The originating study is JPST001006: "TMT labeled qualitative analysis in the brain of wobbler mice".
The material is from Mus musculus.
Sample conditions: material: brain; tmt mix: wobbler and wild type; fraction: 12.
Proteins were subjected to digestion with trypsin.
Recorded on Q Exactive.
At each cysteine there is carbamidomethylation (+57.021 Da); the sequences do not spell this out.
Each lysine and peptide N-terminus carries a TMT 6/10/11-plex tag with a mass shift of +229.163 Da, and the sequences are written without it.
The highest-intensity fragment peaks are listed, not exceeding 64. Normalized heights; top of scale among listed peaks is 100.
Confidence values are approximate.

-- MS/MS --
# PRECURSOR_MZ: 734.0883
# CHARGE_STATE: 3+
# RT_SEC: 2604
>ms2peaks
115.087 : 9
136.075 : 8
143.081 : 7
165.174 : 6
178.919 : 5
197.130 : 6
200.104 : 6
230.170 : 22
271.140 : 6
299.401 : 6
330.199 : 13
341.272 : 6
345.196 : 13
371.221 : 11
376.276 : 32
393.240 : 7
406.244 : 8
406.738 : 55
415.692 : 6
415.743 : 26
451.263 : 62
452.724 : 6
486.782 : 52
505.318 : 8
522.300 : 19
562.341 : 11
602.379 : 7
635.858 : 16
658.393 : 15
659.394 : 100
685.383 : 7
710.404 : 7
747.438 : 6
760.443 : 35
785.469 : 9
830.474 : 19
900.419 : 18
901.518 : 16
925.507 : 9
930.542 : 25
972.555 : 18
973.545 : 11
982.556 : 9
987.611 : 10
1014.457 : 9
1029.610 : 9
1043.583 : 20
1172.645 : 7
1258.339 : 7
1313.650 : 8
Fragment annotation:
| m/z | ion |
|---|---|
| 376.28 | y(1) +K |
| 505.32 | y(2) +E |
| 562.34 | y(3) +G |
| 659.39 | y(4) +P |
| 330.20 | y(4)++ |
| 760.44 | y(5) +T |
| 930.54 | y(7) +GL |
| 1029.61 | y(8) +V |
| 658.39 | b(4) |
| 830.47 | b(6) +TA |
| 901.52 | b(7) +A |
| 972.56 | b(8) +A |
| 1043.58 | b(9) +A |
| 271.14 | internal AAQ |
| 230.17 | tag ion |
ID: ELSVTAAAAQVGLTPGEK
Confidence: secure, 99%
Modifications: only the fixed ones | Elemental formula: C91[13C]8H168N22[15N]2O31 | Calculated mass: 2199.2516 Da | Bonds covered: 12 of 17 | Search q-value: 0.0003 | From protein: G protein-regulated inducer of neurite outgrowth 3 (Gprin3, Q8BWS5)